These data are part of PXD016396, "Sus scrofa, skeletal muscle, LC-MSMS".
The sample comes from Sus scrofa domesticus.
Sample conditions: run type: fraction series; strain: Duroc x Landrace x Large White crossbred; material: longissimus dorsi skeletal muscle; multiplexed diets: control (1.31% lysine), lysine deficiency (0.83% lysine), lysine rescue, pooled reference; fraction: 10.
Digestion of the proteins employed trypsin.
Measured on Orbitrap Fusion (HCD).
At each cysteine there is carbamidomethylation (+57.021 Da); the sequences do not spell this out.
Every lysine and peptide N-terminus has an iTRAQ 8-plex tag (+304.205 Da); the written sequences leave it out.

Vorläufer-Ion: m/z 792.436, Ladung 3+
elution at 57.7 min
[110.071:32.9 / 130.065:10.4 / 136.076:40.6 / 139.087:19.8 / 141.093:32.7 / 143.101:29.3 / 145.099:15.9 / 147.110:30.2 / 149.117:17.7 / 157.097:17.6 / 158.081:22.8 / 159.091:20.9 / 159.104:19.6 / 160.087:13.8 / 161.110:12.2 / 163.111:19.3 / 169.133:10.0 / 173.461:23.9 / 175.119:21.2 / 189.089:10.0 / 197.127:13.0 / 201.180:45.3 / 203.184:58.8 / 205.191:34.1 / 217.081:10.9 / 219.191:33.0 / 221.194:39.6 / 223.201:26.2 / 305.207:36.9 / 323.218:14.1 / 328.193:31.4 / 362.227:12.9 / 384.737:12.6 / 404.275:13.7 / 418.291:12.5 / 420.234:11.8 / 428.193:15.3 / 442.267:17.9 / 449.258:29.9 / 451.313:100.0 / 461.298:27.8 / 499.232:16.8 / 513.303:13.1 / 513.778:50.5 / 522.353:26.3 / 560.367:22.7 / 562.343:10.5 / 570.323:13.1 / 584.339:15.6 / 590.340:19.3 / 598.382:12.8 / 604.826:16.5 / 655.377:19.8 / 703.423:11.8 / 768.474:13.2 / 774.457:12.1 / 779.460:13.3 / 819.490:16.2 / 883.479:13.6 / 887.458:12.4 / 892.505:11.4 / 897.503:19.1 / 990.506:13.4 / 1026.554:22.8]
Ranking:
1) HAAALEELSEQLEQAK (prob. 99%)
PTMs: only the fixed ones
Bond coverage: 11 of 15
Precursor neutral mass: 2374.286 Da
Residues whose order the peaks leave open: S9-L12, E13-Q14
Peak annotations: 110.071 Imm-H, 328.193 b4^2, 384.737 b5^2, 442.267 b1, 449.258 b6^2, 451.313 y1, 513.303 b2, 513.778 b7^2, 522.353 y2, 570.323 b8^2, 584.339 b3, 604.826 b9-H2O^2, 655.377 b4, 768.474 b5, 779.460 y4, 897.503 b6, 1026.554 b7